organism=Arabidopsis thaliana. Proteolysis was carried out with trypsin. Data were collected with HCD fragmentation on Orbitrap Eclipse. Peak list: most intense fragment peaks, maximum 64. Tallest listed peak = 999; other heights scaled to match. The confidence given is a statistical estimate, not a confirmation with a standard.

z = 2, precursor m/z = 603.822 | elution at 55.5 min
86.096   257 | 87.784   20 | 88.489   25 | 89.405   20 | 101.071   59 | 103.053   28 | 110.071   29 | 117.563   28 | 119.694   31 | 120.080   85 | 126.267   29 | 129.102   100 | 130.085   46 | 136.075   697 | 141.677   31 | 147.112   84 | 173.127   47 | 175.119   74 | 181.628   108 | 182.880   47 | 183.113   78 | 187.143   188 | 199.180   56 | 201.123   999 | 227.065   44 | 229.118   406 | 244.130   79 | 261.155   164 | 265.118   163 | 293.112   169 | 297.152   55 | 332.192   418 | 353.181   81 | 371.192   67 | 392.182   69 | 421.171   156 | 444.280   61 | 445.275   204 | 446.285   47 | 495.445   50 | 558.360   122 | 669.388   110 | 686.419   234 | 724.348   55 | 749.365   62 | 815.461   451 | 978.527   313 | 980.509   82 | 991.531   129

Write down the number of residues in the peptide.
It has 10 residues.

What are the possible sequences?
DLYEQLIANK (prob. 99%)

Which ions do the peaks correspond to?
147.112 = y1, 261.155 = y2, 332.192 = y3, 445.275 = y4, 558.360 = y5, 686.419 = y6, 815.461 = y7, 978.527 = y8, 229.118 = b2, 392.182 = b3, 129.102 = y1-H2O, 130.085 = y1-NH3, 244.130 = y2-NH3, 669.388 = y6-NH3, 201.123 = a2, 265.118 = internal YE-CO, 293.112 = internal YE, 353.181 = internal EQL-H2O, 371.192 = internal EQL, 421.171 = internal YEQ, 86.096 = imm(L/I), 101.071 = imm(Q), 136.075 = imm(Y)

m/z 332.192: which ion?
The signal at m/z 332.192 is annotated y3: the last 3 residues (ANK), charge 1+.